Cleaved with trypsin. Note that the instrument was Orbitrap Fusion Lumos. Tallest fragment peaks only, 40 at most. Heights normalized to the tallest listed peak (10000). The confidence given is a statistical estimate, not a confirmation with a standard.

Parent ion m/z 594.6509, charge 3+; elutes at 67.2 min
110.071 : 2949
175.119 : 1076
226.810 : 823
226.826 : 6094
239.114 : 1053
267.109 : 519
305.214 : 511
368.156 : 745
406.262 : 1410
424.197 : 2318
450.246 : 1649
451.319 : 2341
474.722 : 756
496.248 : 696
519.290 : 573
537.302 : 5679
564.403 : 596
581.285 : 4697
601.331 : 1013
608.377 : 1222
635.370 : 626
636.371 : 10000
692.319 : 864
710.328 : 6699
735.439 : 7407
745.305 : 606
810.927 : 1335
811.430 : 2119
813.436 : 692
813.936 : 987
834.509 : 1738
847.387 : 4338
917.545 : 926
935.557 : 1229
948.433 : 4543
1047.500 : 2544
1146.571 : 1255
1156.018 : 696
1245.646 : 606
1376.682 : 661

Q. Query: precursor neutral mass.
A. Evaluating 3 × (m/z − 1.00728) gives 1780.931 Da.

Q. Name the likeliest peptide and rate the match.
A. (tmtpro)-TMVVVTHEMGFAR, probability 99%

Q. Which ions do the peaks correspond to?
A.
ion	m/z
b(3)+	636.371
b(4)+	735.439
y(6)+	710.328
b(2)+	537.302
y(5)+	581.285
y(8)+	948.433
y(7)+	847.387
Imm-H	110.071
y(9)+	1047.500
y(7)++	424.197
b(5)+	834.509
y(4)+	450.246
b(1)+	406.262
y(10)+	1146.571
b(6)+	935.557
a(3)+	608.377
y(1)+	175.119
internal-TH	239.114
b(8)++	601.331
b(6)-H2O+	917.545
y(6)-H2O+	692.319
y(8)++	474.722
internal-THE	368.156
y(12)+	1376.682
y(11)+	1245.646
b(2)-H2O+	519.290
internal-HE	267.109
tag ion	305.214